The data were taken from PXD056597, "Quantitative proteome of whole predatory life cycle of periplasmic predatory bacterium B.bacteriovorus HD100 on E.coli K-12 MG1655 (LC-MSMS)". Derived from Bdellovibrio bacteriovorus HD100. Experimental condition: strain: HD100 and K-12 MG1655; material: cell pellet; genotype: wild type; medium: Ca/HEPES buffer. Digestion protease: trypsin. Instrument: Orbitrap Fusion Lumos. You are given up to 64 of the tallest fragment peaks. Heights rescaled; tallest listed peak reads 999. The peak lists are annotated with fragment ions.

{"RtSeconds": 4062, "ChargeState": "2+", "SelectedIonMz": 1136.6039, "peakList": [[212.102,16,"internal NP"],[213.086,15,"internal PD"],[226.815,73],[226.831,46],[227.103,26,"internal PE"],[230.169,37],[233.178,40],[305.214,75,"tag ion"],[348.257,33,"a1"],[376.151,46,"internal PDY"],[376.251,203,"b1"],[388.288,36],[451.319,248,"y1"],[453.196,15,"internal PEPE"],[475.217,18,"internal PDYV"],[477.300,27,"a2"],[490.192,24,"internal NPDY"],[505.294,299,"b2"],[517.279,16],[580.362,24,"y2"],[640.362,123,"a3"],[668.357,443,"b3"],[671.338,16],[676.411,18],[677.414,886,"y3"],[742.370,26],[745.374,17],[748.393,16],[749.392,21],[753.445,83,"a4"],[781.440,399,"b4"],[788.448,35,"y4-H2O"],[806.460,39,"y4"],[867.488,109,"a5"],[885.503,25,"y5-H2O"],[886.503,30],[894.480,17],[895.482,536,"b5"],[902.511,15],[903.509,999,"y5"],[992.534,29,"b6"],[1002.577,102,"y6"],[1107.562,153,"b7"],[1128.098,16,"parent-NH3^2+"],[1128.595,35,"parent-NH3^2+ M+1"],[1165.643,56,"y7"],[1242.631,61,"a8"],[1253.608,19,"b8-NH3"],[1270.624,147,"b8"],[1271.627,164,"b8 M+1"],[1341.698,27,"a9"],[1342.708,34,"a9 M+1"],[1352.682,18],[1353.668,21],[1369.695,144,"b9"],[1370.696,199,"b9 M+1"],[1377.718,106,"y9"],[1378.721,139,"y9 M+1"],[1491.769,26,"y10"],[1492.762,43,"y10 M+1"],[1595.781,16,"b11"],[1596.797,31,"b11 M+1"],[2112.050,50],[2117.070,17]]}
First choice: [TMTpro]-AEYINPDYVPEPEK[TMTpro]
Match confidence: near certain, 99%
Mods: a TMTpro tag on the N-terminus and a TMTpro tag on K14 | Molecular formula: C92[13C]14H160N18[15N]4O32 | Monoisotopic mass: 2271.1920 Da | Share of listed intensity explained: 92% | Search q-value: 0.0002 | From protein: Citrate synthase (cit, Q6MK98) | Location: 2-15 | Organism: Bdellovibrio bacteriovorus | Neutral mass: 2271.193 Da | Order not shown by the fragments: none